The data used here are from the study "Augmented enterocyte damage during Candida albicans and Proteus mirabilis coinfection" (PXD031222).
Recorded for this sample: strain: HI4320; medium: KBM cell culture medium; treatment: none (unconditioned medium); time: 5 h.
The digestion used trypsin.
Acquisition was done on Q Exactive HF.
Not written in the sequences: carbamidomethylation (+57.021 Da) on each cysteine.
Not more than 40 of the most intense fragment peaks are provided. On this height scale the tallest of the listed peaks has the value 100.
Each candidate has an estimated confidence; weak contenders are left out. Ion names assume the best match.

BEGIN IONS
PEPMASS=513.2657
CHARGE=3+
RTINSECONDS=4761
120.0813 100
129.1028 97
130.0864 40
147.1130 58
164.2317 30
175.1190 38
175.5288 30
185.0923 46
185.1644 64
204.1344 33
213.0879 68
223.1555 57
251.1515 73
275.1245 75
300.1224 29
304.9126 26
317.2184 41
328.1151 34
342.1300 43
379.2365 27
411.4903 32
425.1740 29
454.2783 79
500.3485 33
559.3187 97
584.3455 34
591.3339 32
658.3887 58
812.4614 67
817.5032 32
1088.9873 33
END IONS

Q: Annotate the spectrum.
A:
| m/z | ion |
|---|---|
| 120.0813 | imm. F |
| 129.1028 | y1-H2O |
| 130.0864 | y1-NH3 |
| 147.1130 | y1 |
| 204.1344 | y2 |
| 317.2184 | y3 |
| 342.1300 | int. PDE |
| 454.2783 | y4 |
| 591.3339 | y5 |
| 817.5032 | y7 |

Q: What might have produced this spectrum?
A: MPDETFLLHHLGK 99%

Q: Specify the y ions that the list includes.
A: y1, y2, y3, y4, y5 and y7.

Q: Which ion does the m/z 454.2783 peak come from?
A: The ion y4 gives the peak at m/z 454.2783; it corresponds to the last 4 residues (HLGK), charge 1+.